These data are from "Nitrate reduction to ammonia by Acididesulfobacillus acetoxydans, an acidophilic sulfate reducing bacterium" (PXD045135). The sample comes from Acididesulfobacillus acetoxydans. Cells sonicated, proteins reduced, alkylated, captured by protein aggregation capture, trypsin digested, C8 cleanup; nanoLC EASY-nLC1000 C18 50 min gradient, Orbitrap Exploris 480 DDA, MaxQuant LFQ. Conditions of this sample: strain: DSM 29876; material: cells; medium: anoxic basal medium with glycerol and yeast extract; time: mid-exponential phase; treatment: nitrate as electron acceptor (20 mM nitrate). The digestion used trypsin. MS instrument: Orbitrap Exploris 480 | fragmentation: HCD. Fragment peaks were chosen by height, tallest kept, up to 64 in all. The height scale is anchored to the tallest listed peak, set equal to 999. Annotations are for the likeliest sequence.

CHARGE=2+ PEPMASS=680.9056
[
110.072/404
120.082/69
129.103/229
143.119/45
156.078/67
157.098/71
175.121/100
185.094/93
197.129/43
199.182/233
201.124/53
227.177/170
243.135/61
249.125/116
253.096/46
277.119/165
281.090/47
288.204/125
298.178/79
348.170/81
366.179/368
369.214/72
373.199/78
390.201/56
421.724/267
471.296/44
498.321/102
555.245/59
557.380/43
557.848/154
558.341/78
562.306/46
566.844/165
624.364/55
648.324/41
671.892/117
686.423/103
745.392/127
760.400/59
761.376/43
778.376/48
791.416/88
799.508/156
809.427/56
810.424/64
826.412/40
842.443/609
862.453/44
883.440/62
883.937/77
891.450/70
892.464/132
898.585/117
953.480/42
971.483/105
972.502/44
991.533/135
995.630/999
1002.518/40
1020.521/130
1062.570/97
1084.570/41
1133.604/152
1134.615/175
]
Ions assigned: [(175.121, "y1+ +R"), (557.380, "y5+"), (686.423, "y6+ +E"), (799.508, "y7+ +I"), (898.585, "y8+ +V"), (995.630, "y9+ +P"), (498.321, "y9++"), (566.844, "y10++ +H"), (624.364, "y11++ +D"), (366.179, "b3+ +IDH"), (562.306, "b5+ +PV"), (557.848, "y10-H2O++"), (558.341, "y10-NH3++"), (348.170, "b3-H2O+"), (201.124, "a2+"), (671.892, "p-H2O++"), (110.072, "immonium H")]
Match: IDHPVIEAIVVR
Conf.: 0.99
Mass error: +6.8 ppm
Matched intensity: 40%
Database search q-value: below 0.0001
Protein: Uncharacterized protein (DEACI_4150, A0A8S0Y0N5)
Location: 58-69
Organism: Acididesulfobacillus acetoxydans
Measured neutral mass: 1359.797 Da
Order taken from the database: A8-V11